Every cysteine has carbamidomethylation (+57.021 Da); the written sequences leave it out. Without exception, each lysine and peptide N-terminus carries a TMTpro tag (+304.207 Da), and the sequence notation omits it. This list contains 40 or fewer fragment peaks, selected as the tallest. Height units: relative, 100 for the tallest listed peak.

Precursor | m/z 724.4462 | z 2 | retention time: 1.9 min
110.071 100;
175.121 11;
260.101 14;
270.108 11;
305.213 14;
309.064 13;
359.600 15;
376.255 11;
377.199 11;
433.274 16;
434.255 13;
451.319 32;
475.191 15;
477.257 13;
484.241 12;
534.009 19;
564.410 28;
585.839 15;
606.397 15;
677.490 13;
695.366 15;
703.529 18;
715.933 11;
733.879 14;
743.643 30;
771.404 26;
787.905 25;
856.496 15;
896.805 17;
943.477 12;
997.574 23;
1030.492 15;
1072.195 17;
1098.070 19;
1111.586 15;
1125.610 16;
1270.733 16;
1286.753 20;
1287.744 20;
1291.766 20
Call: QNHSILK [95%]
Mods: only the fixed ones
Chemical formula: C52[13C]14H112N14[15N]4O17
Monoisotopic mass: 1446.8804 Da
Error: -1.8 ppm
Explained intensity: 36%
Bond coverage: 4 of 6
Protein: BAG family molecular chaperone regulator 5 (BAG5, Q9UL15)
Neutral mass: 1446.878 Da
Annotated peaks: 110.071 = immonium H, 305.213 = whole tag, 377.199 = b4-H2O²⁺, 433.274 = b1, 451.319 = y1, 564.410 = y2, 677.490 = y3, 715.933 = p-NH3²⁺, 771.404 = b4, 997.574 = b6

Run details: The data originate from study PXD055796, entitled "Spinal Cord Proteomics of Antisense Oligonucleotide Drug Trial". The sample was sourced from Homo sapiens. Proteins were proteolysed with trypsin. Measured on Orbitrap Astral (HCD).